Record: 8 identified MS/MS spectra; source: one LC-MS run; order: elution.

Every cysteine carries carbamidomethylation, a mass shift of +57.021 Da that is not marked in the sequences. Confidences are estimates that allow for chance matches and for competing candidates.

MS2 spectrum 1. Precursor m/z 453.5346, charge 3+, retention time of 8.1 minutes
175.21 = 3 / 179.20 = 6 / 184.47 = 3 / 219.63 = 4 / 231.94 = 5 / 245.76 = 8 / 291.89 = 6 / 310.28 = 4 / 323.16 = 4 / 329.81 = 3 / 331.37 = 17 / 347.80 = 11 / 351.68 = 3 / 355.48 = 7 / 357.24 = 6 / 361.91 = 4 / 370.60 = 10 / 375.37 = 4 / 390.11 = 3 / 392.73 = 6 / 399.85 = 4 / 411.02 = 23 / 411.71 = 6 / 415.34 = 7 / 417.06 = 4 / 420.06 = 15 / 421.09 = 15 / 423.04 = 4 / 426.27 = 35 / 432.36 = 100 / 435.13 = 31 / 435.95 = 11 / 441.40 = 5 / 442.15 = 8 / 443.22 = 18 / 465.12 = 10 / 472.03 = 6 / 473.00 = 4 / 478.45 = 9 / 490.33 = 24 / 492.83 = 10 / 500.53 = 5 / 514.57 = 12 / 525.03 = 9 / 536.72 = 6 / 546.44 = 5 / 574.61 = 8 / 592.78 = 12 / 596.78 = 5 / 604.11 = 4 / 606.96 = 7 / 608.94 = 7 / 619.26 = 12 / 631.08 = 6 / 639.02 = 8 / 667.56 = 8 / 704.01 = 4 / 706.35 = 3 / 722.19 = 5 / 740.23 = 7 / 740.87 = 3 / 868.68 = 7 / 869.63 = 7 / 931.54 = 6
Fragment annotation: 490.33 = y4, 619.26 = y5 +E, 310.28 = y5++, 525.03 = y9++, 740.23 = b6, 370.60 = b6++, 435.13 = b7++ +E, 492.83 = b8++ +D, 592.78 = b10++ +EA, 421.09 = b3-H2O, 426.27 = b7-H2O++, 411.02 = a3
Assignment: M[+15.9949]YKEATEDEAR
Probability: 99%
Precursor error: -0.0 ppm
Share of listed intensity explained: 31%
Cleavages seen: 5 of 10
Protein: AP2 domain-containing protein (C8U37_11430, A0A2T5IHI1)
Measured neutral mass: 1357.582 Da

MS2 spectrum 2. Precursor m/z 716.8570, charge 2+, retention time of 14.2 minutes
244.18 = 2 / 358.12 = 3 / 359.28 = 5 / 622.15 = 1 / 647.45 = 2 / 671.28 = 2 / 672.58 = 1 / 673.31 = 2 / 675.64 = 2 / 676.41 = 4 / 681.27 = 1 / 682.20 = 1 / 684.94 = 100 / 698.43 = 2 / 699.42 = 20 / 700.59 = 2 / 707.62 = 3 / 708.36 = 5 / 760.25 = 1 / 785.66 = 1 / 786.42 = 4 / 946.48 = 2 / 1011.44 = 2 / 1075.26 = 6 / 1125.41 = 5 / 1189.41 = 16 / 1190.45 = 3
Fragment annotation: 244.18 = y2 +PK, 358.12 = y3 +N, 647.45 = y5 +CE, 673.31 = b6, 786.42 = b7 +I, 946.48 = b8 +C, 1075.26 = b9 +E, 1189.41 = b10 +N, 1190.45 = b10 M+1
Assignment: NGRVM[+15.9949]VICENPK
Probability: 90%
Precursor error: +2.2 ppm
Share of listed intensity explained: 20%
Cleavages seen: 5 of 11
Protein: Large ribosomal subunit protein bL36 (rpmJ, A0A2T5IP80)
Measured neutral mass: 1431.699 Da

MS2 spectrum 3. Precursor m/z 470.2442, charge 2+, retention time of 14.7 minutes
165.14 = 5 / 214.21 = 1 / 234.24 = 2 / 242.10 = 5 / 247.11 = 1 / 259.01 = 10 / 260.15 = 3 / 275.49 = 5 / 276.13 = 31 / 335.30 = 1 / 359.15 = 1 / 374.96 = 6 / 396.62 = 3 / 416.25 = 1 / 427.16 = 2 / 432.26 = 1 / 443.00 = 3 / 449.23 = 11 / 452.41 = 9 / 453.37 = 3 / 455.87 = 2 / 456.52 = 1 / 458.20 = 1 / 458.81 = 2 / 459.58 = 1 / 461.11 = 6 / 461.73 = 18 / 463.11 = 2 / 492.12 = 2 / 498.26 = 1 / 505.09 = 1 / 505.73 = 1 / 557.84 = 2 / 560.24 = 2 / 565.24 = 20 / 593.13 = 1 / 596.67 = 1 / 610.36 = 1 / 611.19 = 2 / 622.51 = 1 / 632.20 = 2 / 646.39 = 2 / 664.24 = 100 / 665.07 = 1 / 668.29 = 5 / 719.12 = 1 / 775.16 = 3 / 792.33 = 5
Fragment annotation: 565.24 = y5, 664.24 = y6 +V, 792.33 = y7 +Q, 396.62 = y7++, 276.13 = b2 +FQ, 646.39 = y6-H2O, 259.01 = b2-NH3, 461.11 = precursor-H2O++, 665.07 = y6 M+1
Assignment: FQVTETSK
Probability: 99%
Precursor error: +3.1 ppm
Share of listed intensity explained: 61%
Cleavages seen: 3 of 7
Protein: DNA-directed RNA polymerase subunit beta' (rpoC, A0A2T5IJC0)
Measured neutral mass: 938.474 Da

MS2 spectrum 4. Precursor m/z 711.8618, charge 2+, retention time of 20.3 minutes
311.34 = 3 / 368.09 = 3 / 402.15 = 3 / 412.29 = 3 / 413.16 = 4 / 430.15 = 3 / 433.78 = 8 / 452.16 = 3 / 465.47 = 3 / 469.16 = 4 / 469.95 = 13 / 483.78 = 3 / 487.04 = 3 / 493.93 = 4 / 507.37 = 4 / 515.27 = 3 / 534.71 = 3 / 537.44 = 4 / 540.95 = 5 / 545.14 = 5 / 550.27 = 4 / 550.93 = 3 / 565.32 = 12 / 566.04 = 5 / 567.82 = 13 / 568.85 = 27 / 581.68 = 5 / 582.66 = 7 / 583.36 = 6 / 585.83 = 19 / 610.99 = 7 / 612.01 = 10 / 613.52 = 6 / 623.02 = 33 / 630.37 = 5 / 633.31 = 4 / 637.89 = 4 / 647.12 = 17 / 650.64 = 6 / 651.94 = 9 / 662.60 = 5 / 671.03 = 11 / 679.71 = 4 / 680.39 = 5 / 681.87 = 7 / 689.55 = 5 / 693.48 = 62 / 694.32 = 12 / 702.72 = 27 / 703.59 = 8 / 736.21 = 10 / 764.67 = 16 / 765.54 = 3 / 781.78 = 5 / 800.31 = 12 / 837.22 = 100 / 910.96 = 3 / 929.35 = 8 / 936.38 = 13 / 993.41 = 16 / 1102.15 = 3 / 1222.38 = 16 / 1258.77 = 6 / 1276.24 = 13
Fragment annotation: 493.93 = y4, 623.02 = y5 +E, 736.21 = y6 +I, 837.22 = y7 +T, 936.38 = y8 +V, 993.41 = y9 +G, 1222.38 = y11 +DN, 612.01 = y11++, 430.15 = b4, 487.04 = b5 +G, 800.31 = b8 +VTI, 929.35 = b9 +E, 1276.24 = b12 +M[+15.9949]TV, 413.16 = b4-NH3, 469.95 = b5-NH3, 402.15 = a4, 702.72 = precursor-H2O++
Assignment: VTDNGVTIEM[+15.9949]TVK
Probability: 99%
Precursor error: +1.3 ppm
Share of listed intensity explained: 44%
Cleavages seen: 8 of 12
Protein: Co-chaperonin GroES (groES, A0A2T5I8C8)
Measured neutral mass: 1421.709 Da

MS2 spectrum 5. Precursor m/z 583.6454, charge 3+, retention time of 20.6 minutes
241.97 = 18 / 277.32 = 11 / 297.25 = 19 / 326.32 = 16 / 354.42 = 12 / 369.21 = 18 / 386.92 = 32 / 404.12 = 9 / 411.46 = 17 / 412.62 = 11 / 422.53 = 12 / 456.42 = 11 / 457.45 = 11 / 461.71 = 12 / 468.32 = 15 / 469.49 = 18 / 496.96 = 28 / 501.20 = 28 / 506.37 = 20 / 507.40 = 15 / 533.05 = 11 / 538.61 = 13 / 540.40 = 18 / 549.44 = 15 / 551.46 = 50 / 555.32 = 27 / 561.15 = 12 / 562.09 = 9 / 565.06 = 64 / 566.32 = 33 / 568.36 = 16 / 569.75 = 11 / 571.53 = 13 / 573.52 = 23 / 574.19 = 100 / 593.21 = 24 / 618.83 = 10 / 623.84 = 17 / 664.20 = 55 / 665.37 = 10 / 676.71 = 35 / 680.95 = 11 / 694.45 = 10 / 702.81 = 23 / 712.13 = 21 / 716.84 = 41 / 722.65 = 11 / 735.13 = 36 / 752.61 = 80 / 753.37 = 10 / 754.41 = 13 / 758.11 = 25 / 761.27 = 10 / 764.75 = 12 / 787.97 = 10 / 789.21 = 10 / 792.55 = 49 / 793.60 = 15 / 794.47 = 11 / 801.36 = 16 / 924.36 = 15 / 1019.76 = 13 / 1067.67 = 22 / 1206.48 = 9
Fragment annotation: 404.12 = y4, 411.46 = y8++, 568.36 = y12++, 676.71 = y14++ +CG, 326.32 = b3 +IIV, 506.37 = b11-H2O++, 664.20 = b14-H2O++
Assignment: IIVACGSGVATSQTVASK
Probability: 90%
Precursor error: +0.3 ppm
Share of listed intensity explained: 12%
Cleavages seen: 5 of 17
Protein: PTS system IIB component (Gat family) (C8U37_110107, A0A2T5IK50)
Measured neutral mass: 1747.914 Da

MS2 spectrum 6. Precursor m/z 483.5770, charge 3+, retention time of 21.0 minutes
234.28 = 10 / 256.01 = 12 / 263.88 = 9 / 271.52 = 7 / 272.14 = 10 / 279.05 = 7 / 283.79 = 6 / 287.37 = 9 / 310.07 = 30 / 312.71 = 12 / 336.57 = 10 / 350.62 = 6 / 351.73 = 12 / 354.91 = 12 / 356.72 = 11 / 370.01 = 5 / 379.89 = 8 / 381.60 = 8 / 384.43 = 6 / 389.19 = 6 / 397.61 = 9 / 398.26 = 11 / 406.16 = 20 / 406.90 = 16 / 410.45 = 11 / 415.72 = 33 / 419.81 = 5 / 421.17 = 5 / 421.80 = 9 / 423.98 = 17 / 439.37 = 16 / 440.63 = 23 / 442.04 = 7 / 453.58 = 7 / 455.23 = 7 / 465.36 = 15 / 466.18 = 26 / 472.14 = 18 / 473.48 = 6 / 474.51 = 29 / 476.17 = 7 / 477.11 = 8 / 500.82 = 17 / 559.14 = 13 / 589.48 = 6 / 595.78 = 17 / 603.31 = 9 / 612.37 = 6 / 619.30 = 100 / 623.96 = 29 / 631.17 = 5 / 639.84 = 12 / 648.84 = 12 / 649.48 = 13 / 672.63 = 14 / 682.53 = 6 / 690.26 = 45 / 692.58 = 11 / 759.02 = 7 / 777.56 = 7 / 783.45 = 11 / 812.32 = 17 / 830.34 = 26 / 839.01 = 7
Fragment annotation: 619.30 = y5, 310.07 = y5++, 690.26 = y6 +A, 777.56 = y7 +S, 389.19 = y7++, 336.57 = b6++, 830.34 = b8 +SA, 415.72 = b8++
Assignment: AHDANYSAPIYVK
Probability: 85%
Precursor error: -0.3 ppm
Share of listed intensity explained: 29%
Cleavages seen: 3 of 12
Protein: DNA-directed RNA polymerase subunit beta (rpoB, A0A2T5IJE2)
Measured neutral mass: 1447.709 Da

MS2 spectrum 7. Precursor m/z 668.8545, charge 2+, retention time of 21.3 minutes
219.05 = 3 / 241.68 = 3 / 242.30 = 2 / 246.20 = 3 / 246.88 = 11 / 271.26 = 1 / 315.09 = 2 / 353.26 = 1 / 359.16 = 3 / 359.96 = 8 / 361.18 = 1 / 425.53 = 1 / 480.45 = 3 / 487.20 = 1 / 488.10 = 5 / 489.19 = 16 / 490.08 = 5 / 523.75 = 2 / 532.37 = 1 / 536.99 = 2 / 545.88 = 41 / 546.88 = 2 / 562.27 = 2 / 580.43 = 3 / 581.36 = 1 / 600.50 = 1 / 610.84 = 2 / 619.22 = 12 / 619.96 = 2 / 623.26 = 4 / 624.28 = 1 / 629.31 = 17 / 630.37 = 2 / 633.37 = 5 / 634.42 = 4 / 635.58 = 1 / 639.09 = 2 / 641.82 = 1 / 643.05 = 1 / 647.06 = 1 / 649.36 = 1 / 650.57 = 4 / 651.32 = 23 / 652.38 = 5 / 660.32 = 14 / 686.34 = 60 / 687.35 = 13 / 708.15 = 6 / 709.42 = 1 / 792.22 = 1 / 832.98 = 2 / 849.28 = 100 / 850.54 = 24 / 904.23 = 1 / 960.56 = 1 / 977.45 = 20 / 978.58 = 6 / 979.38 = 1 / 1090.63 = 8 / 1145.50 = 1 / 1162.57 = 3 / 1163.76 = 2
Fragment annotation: 629.31 = y5, 315.09 = y5++, 686.34 = y6 +G, 849.28 = y7 +Y, 977.45 = y8 +K, 489.19 = y8++, 1090.63 = y9 +L, 545.88 = y9++, 619.22 = y10++ +F, 246.88 = b2 +VF, 359.96 = b3 +L, 488.10 = b4 +K, 651.32 = b5 +Y, 708.15 = b6 +G, 1162.57 = b10, 633.37 = b5-H2O, 219.05 = a2, 623.26 = a5, 630.37 = y5 M+1, 652.38 = b5 M+1, 687.35 = y6 M+1, 978.58 = y8 M+1, 1163.76 = b10 M+1
Assignment: VFLKYGPNNER
Probability: 99%
Precursor error: +0.7 ppm
Share of listed intensity explained: 78%
Cleavages seen: 7 of 10
Protein: Small ribosomal subunit protein uS8 (rpsH, A0A2T5IPA9)
Measured neutral mass: 1335.694 Da

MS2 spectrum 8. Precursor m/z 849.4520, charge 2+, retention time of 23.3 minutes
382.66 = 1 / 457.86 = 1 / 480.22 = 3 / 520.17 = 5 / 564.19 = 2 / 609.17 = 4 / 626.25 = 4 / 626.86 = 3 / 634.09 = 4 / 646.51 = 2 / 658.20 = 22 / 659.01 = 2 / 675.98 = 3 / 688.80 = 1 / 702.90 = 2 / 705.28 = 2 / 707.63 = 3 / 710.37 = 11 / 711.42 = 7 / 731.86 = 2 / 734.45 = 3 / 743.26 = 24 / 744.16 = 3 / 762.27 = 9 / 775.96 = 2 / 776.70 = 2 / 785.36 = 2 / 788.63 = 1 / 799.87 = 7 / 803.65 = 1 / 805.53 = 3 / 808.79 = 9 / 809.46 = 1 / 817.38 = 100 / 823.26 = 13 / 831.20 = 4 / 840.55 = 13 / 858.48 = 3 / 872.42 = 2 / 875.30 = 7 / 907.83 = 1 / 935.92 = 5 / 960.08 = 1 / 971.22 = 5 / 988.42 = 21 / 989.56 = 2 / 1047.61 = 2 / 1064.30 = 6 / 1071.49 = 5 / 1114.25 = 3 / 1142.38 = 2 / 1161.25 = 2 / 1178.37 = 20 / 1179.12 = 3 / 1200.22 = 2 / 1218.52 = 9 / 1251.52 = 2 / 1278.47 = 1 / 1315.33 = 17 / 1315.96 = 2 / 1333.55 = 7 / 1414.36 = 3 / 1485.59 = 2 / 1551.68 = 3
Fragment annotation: 609.17 = y5, 823.26 = y7 +IT, 1064.30 = y9 +QL, 1178.37 = y10 +N, 1315.33 = y11 +H, 658.20 = y11++, 707.63 = y12++ +V, 743.26 = y13++ +A, 799.87 = y14++ +L, 520.17 = b5, 634.09 = b6 +N, 762.27 = b7 +Q, 875.30 = b8 +L, 988.42 = b9 +I, 1218.52 = b11 +TE, 1333.55 = b12 +D, 1551.68 = b14 +M[+15.9949]A, 858.48 = b8-NH3, 1071.49 = b10-H2O, 840.55 = precursor-H2O++, 989.56 = b9 M+1
Assignment: VLAVHNQLITEDM[+15.9949]AK
Probability: 99%
Precursor error: +4.5 ppm
Share of listed intensity explained: 48%
Cleavages seen: 13 of 14
Protein: DNA-directed RNA polymerase subunit beta' (rpoC, A0A2T5IJC0)
Measured neutral mass: 1696.889 Da

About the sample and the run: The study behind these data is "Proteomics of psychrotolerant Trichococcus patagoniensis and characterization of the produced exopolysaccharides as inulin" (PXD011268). Taxonomy: Trichococcus patagoniensis. The study examines cold adaptation in the psychrotolerant bacterium Trichococcus patagoniensis, which grows best at 30 °C but can grow below 0 °C and produces exopolysaccharide in the cold. Proteomes of cells grown at 0 °C and 30 °C were compared in quadruplicate cultures. Each sample was split into 4 gel slices, and the exopolysaccharide was characterised. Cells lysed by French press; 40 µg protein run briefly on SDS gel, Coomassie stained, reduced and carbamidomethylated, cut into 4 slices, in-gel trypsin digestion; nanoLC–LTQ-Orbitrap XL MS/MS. Recorded for this sample: strain: DSM 18806T; material: cells; treatment: growth at 30 °C; extract: French press lysate, in-gel tryptic digest; fraction: gel slice d. Proteins were proteolysed with trypsin. Fragmentation: CID. Fragment m/z values are accurate only to about 0.5.